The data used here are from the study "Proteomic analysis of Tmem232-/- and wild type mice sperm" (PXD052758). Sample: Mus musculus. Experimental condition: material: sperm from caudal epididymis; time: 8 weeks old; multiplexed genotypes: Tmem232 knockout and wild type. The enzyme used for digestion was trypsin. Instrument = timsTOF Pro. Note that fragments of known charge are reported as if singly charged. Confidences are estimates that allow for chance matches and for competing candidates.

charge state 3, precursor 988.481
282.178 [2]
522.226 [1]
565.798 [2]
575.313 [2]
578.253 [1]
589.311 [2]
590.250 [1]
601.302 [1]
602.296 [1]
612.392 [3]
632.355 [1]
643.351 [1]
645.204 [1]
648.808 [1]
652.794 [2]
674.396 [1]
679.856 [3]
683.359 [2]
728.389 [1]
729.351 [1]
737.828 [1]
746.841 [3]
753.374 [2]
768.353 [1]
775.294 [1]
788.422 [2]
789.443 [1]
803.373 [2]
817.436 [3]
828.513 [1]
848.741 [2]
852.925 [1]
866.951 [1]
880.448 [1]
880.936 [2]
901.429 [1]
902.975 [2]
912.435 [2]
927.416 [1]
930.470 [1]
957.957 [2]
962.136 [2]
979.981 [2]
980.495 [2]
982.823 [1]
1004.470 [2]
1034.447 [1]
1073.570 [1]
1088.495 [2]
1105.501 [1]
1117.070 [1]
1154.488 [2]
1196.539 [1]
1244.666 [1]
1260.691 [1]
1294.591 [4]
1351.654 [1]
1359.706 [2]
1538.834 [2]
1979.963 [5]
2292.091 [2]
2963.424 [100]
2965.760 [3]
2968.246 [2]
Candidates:
- KTFPTVNPSTGEVIC(cam)QVAEGN(deam)KEDVDK - about even
- KTFPTVNPSTGEVIC(cam)Q(deam)VAEGNKEDVDK - less likely
Positional isomers that this scan does not fully resolve.
Protein match: Aldehyde dehydrogenase, mitochondrial (Aldh2, P47738)
Interpreted peaks for the first candidate: [(2963.424, "precursor"), (679.856, "b13++"), (746.841, "y13++"), (788.422, "b7"), (1088.495, "y20++"), (803.373, "y14++"), (575.313, "b5"), (565.798, "b11++"), (1034.447, "y9"), (982.823, "precursor-NH3+++"), (852.925, "y15++"), (1351.654, "b25++"), (1105.501, "y10"), (880.448, "b16++"), (1073.570, "b10"), (674.396, "b6"), (737.828, "y13-H2O++")]